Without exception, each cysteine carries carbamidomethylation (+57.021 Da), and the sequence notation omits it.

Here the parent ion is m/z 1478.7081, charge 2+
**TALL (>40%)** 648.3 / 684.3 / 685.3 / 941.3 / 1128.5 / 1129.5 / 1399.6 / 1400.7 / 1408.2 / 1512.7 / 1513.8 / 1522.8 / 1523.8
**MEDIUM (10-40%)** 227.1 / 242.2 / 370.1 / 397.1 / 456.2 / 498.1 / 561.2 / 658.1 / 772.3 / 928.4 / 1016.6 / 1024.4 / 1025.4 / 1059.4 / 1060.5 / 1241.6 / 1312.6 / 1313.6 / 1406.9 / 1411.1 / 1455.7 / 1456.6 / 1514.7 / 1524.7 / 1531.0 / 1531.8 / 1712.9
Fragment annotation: nothing assigned
Assignment: none found
Measured neutral mass: 2955.402 Da

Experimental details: The specimen is from Homo sapiens. Instrument for these spectra: Orbitrap Fusion. The fragment scans are low resolution (about ±0.5 m/z).